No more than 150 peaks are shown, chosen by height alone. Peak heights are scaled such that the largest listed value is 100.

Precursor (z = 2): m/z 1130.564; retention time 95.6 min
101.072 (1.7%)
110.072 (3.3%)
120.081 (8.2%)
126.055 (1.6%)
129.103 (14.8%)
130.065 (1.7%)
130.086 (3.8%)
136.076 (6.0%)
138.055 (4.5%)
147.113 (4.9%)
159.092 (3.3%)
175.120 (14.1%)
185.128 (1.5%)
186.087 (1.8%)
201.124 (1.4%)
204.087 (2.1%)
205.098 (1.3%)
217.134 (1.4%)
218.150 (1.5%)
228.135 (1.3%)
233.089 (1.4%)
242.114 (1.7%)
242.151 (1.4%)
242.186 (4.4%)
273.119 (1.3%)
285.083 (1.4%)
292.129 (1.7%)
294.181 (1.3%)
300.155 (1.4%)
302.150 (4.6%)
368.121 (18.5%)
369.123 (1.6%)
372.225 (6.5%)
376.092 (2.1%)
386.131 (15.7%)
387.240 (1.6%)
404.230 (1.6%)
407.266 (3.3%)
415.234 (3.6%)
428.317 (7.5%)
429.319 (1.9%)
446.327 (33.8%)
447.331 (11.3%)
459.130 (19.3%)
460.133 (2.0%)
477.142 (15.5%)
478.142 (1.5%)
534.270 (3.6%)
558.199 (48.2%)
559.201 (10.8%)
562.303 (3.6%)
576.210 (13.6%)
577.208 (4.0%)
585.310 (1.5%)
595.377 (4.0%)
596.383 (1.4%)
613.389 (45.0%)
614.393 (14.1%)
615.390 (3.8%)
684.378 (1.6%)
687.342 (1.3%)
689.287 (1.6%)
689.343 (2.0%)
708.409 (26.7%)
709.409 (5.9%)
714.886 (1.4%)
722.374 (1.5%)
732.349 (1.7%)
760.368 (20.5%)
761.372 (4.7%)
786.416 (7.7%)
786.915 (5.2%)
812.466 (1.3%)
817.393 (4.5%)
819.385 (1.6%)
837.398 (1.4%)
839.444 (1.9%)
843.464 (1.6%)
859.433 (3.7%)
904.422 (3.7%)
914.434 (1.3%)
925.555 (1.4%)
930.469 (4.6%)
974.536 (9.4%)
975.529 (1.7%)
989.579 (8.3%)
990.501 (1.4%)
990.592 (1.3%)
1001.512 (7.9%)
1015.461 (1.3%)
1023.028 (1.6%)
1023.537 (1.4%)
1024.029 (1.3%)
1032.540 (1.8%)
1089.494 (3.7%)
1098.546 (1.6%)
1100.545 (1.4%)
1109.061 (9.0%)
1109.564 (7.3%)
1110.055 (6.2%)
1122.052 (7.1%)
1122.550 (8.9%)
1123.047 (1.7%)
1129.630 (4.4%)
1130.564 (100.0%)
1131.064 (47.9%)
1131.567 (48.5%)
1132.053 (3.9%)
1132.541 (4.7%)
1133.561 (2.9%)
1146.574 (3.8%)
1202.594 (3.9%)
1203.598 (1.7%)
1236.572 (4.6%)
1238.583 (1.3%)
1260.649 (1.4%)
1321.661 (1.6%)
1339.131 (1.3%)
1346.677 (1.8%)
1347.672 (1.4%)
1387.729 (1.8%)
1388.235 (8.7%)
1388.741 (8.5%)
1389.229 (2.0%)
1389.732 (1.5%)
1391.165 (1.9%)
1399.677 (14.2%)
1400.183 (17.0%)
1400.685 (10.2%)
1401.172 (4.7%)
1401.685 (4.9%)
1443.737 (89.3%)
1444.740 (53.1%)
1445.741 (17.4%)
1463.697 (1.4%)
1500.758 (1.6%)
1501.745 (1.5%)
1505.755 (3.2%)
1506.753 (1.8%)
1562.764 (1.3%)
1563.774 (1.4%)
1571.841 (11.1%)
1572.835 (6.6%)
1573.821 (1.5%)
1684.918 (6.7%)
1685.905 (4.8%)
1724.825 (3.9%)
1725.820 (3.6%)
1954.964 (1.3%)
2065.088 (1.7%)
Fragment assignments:
y1 +R 175.12
y4 +IMD 534.27
y6 +PE 760.37
y7 +V 859.43
y8 +A 930.47
y9 +A 1001.51
y12 +TLM 1346.68
y13 +P 1443.74
y13 2+ 722.37
y14 +K 1571.84
y14 2+ 786.42
y15 +L 1684.92
y18 2+ +C(+57.02)TV 1023.03
b3 +(+43.01)-GDC(+57.02) 376.09
b4 +T 477.14
b5 +V 576.21
b6 +L 689.29
b7 +K 817.39
b8 +P 914.43
b14 1500.76
y2-NH3 273.12
b4-H2O 459.13
b5-H2O 558.20
precursor-NH3 2+ 1122.05
precursor 2+ 1130.56
int(TV) 201.12
int(AAV) 242.15
int(LK) 242.19
int(PTLMAA) 585.31
b4-H2O M+1 460.13
b4 M+1 478.14
b5-H2O M+1 559.20
b5 M+1 577.21
y6 M+1 761.37
y14 2+ M+1 786.92
y18 2+ M+1 1023.54
precursor-NH3 2+ M+1 1122.55
precursor-NH3 2+ M+2 1123.05
precursor 2+ M+1 1131.06
precursor 2+ M+2 1131.57
y12 M+1 1347.67
y13 M+1 1444.74
y13 M+2 1445.74
y14 M+1 1572.84
Best candidate: (+43.01)-GDC(+57.02)TVLKPTLMAAVPEIMDR
Estimated confidence: high, 99%
Calculated mass: 2259.1061 Da
Share of listed intensity explained: 55%
From protein: Long-chain-fatty-acid--CoA ligase 4 (ACSL4, O60488)
Protein positions: 361-380
Organism: Homo sapiens
Residues whose order the peaks leave open: G1-D2, T9-M11, P15-E16, I17-D19

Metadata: This sample is of Homo sapiens origin. The sample: material: bladder tissue; method: LC-MS/MS, Q Exactive HF. Proteins were proteolysed with trypsin. Fragmentation was carried out by HCD.